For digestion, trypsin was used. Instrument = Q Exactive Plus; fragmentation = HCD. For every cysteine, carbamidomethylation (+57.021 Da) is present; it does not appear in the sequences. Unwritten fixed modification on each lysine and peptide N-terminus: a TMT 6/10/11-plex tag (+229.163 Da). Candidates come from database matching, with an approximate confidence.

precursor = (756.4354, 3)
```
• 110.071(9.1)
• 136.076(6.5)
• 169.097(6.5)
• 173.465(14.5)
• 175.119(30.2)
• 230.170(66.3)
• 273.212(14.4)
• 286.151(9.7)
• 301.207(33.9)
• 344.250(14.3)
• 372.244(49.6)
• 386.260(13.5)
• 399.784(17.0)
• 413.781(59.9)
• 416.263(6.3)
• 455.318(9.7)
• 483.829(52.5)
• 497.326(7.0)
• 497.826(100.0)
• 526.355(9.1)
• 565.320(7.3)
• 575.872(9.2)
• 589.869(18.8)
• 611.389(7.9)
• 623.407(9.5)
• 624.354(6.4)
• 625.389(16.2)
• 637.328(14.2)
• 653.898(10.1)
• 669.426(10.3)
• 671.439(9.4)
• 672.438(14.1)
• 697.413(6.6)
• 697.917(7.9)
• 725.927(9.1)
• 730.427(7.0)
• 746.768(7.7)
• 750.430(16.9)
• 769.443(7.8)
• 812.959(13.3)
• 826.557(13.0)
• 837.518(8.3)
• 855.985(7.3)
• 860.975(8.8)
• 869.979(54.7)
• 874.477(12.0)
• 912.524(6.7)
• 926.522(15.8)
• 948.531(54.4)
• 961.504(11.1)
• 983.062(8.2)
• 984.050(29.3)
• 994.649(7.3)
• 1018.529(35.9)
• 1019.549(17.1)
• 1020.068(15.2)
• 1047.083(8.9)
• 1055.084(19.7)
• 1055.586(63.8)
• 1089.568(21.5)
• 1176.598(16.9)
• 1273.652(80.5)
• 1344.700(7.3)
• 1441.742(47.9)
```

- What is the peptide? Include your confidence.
  #1 AAPKPAPSAGSGSSNILQR | 99%

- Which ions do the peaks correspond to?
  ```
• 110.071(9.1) unassigned
• 136.076(6.5) unassigned
• 169.097(6.5) int AP
• 173.465(14.5) unassigned
• 175.119(30.2) y_1
• 230.170(66.3) intact tag
• 273.212(14.4) a_1
• 286.151(9.7) y_2-NH3
• 301.207(33.9) b_1
• 344.250(14.3) a_2
• 372.244(49.6) b_2
• 386.260(13.5) unassigned
• 399.784(17.0) unassigned
• 413.781(59.9) b_4^2+
• 416.263(6.3) y_3
• 455.318(9.7) int PK
• 483.829(52.5) unassigned
• 497.326(7.0) unassigned
• 497.826(100.0) b_6^2+
• 526.355(9.1) int APK
• 565.320(7.3) unassigned
• 575.872(9.2) unassigned
• 589.869(18.8) b_8^2+
• 611.389(7.9) unassigned
• 623.407(9.5) int APKP
• 624.354(6.4) unassigned
• 625.389(16.2) b_9^2+
• 637.328(14.2) y_13^2+
• 653.898(10.1) b_10^2+
• 669.426(10.3) unassigned
• 671.439(9.4) unassigned
• 672.438(14.1) unassigned
• 697.413(6.6) b_11^2+
• 697.917(7.9) b_11^2+ M+1
• 725.927(9.1) b_12^2+
• 730.427(7.0) y_6
• 746.768(7.7) unassigned
• 750.430(16.9) precursor-H2O^3+
• 769.443(7.8) b_13^2+
• 812.959(13.3) b_14^2+
• 826.557(13.0) b_4
• 837.518(8.3) unassigned
• 855.985(7.3) unassigned
• 860.975(8.8) b_15-H2O^2+
• 869.979(54.7) b_15^2+
• 874.477(12.0) y_8
• 912.524(6.7) unassigned
• 926.522(15.8) b_16^2+
• 948.531(54.4) y_17^2+
• 961.504(11.1) y_9
• 983.062(8.2) b_17^2+
• 984.050(29.3) y_18^2+
• 994.649(7.3) b_6
• 1018.529(35.9) y_10
• 1019.549(17.1) unassigned
• 1020.068(15.2) unassigned
• 1047.083(8.9) unassigned
• 1055.084(19.7) unassigned
• 1055.586(63.8) unassigned
• 1089.568(21.5) y_11
• 1176.598(16.9) y_12
• 1273.652(80.5) y_13
• 1344.700(7.3) y_14
• 1441.742(47.9) y_15
```

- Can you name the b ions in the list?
  b1, b2, b4, b6, b8, b9, b10, b11, b12, b13, b14, b15, b16 and b17.

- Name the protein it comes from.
  Multifunctional tryptophan biosynthesis protein (CTHT_0070860, G0SFH6, Chaetomium thermophilum), residues 231 to 249.

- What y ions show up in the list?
  y1, y3, y6, y8, y9, y10, y11, y12, y13, y14, y15, y17 and y18.